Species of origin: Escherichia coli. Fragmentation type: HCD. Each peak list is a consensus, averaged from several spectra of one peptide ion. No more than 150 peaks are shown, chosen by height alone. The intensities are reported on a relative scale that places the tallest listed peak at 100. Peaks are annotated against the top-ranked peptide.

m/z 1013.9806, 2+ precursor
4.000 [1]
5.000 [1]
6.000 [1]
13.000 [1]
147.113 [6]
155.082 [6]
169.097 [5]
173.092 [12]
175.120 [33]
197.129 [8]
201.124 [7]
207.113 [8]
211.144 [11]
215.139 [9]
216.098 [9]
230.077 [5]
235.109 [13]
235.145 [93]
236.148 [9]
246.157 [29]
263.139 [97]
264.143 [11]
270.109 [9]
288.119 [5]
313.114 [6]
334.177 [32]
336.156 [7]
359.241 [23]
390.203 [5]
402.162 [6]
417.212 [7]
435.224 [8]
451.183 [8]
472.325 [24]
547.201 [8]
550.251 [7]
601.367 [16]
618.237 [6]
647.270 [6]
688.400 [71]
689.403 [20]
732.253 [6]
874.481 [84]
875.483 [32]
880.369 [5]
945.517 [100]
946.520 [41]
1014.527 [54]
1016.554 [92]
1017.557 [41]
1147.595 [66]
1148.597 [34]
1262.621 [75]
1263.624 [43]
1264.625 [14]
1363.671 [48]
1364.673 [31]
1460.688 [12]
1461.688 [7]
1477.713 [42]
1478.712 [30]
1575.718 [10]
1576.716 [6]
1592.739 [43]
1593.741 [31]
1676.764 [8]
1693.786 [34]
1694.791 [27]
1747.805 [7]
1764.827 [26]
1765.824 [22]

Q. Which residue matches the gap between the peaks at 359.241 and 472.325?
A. The gap is 113.084, which matches leucine or isoleucine (L/I), residue mass 113.084.

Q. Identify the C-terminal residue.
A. Arginine, symbol R.

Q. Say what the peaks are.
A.
175.120 → y_1
246.157 → y_2
359.241 → y_3
472.325 → y_4
601.367 → y_5
688.400 → y_6
874.481 → y_7
945.517 → y_8
1016.554 → y_9
1147.595 → y_10
1262.621 → y_11
1363.671 → y_12
1477.713 → y_13
1592.739 → y_14
1693.786 → y_15
1764.827 → y_16
263.139 → b_2
334.177 → b_3
435.224 → b_4
550.251 → b_5
880.369 → b_8
1460.688 → y_13-NH3
1575.718 → y_14-NH3
1676.764 → y_15-NH3
1747.805 → y_16-NH3
417.212 → b_4-H2O
647.270 → b_6-NH3
235.145 → a_2
155.082 → int. AT-H2O
173.092 → int. AT
207.113 → int. YA-CO
216.098 → int. NT
230.077 → int. DN
235.109 → int. YA
270.109 → int. ATD-H2O
288.119 → int. ATD
336.156 → int. YAT
402.162 → int. ATDN
451.183 → int. YATD
236.148 → a_2 13C
264.143 → b_2 13C
689.403 → y_6 13C
875.483 → y_7 13C
946.520 → y_8 13C
1017.557 → y_9 13C
1148.597 → y_10 13C
1263.624 → y_11 13C
1264.625 → y_11 13C2
1364.673 → y_12 13C
1461.688 → y_13-NH3 13C
1478.712 → y_13 13C
1576.716 → y_14-NH3 13C
1593.741 → y_14 13C
1694.791 → y_15 13C
1765.824 → y_16 13C

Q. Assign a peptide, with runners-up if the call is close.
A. VYATDNTDMAAWSELLAR, 0.99

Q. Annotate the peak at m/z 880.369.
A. That peak, m/z 880.369, is b_8: the first 8 residues (VYATDNTD), charge 1+.

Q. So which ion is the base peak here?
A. For m/z 945.517, the assignment is y_8: the last 8 residues (AWSELLAR), charge 1+.

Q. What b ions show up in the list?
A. b2, b3, b4, b5 and b8.